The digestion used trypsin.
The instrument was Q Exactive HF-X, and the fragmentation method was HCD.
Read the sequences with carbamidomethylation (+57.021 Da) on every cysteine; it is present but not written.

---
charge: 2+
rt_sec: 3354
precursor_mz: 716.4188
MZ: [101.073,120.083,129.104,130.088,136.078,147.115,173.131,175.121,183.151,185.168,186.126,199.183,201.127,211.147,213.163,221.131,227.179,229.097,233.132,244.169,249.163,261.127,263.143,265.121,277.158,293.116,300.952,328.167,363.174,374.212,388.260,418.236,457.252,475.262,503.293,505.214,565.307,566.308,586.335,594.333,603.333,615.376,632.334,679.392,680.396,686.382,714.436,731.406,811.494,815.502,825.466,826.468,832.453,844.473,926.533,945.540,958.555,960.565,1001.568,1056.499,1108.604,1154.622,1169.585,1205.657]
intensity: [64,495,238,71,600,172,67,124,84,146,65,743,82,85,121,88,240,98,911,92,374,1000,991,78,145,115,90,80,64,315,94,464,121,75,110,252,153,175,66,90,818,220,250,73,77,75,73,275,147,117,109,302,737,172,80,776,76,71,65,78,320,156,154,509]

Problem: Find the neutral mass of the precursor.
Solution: Subtract 1.00728 from the m/z and multiply the result by 2: 1430.823 Da.

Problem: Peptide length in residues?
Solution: Residue count: 12.

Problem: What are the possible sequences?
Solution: LIPYLTVEDQLK
Assignment confidence: 99%

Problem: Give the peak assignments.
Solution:
101.073 Imm-Q
129.104 y(1)-18
130.088 y(1)-17
136.078 Imm-Y
147.115 y(1)
199.183 a(2)
227.179 b(2)
374.212 int IPY
388.260 y(3)
475.262 int PYLT
503.293 y(4)
594.333 y(10)-18^2+
603.333 y(10)^2+
632.334 y(5)
731.406 y(6)
832.453 y(7)
945.540 y(8)
1108.604 y(9)
1154.622 b(10)-18
1205.657 y(10)

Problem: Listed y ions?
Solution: y1, y3, y4, y5, y6, y7, y8, y9 and y10.

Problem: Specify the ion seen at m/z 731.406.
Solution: The ion observed at m/z 731.406 is y(6). It represents the last 6 residues (VEDQLK), charge 1+.